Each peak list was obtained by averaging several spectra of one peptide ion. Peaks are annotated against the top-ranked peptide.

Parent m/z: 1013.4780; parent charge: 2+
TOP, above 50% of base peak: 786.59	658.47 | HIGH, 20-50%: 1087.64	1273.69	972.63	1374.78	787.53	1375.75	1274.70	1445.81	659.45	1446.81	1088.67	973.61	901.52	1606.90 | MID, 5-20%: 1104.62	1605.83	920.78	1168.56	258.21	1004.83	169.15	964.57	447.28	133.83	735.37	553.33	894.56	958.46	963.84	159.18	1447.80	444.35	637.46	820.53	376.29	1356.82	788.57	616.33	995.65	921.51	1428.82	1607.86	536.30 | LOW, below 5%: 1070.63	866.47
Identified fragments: 658.47 -> y5, 786.59 -> y6, 901.52 -> y7, 972.63 -> y8, 1087.64 -> y9, 1273.69 -> y10, 637.46 -> y10++, 1374.78 -> y11, 1445.81 -> y12, 1605.83 -> y13, 920.78 -> y15++, 258.21 -> b3, 1070.63 -> y9-NH3, 1356.82 -> y11-H2O, 1428.82 -> y12-NH3, 169.15 -> b2-H2O, 735.37 -> b7-H2O, 921.51 -> b8-H2O, 553.33 -> a5, 1004.83 -> precursor-H2O++, 659.45 -> y5 isotope, 787.53 -> y6 isotope, 973.61 -> y8 isotope, 1088.67 -> y9 isotope, 1274.70 -> y10 isotope, 1375.75 -> y11 isotope, 1446.81 -> y12 isotope, 1606.90 -> y13 isotope
Likeliest peptide: VSAYC(cam)ATWDADKPLSWR (0.99)
Backbone bonds with an ion: 11 of 16; Order not fixed by the main ion series: V1-S2, P13-R17

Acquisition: Species: Zea mays. Ions fragmented via HCD. The fragment scans are low resolution (about ±0.5 m/z).